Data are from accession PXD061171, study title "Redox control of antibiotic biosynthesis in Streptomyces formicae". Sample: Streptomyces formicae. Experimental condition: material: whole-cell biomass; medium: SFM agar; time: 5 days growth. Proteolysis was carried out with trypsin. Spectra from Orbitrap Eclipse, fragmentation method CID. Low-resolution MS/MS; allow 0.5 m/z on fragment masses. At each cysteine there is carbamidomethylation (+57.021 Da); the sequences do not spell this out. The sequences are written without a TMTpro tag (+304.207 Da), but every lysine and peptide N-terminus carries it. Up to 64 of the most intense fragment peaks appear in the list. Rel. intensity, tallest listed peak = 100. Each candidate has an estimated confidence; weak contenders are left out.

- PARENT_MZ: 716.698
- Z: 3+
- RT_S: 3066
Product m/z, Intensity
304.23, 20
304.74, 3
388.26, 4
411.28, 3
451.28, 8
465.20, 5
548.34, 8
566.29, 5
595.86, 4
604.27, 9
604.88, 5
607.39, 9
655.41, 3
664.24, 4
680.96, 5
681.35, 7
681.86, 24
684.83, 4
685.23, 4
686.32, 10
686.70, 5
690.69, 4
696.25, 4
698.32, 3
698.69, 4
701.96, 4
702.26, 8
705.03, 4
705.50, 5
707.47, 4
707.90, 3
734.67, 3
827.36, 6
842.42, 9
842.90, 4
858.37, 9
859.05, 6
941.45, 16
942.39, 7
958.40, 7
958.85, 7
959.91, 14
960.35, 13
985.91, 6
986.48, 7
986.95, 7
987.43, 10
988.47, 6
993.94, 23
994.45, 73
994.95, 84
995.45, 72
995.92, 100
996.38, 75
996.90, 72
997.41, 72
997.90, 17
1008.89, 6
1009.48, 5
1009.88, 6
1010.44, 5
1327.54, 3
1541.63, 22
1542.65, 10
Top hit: CTFNNPCEVDRK - 0.90
Modified residues: only the fixed ones | Molecular formula: C78[13C]14H148N22[15N]4O28S2 | Theoretical neutral mass: 2147.0749 Da | Source protein: Serine protease (KY5_5125, A0A291QFA6) | Taxon: Streptomyces formicae | Observed mass: 2147.072 Da | Residues whose order the peaks leave open: F3-N4, P6-E8, V9-D10
Marked peaks: 1541.63 b10; 304.23 y2++; 941.45 b5; 1542.65 b10 isotope; 604.27 y7++; 842.42 y11++; 607.39 y2; 548.34 b2-H2O; 451.28 y1; 942.39 b5 isotope; 827.36 b4; 465.20 b1; 566.29 b2; 685.23 a3; 664.24 b8++; 1327.54 b8; 411.28 y4++; 655.41 b8-H2O++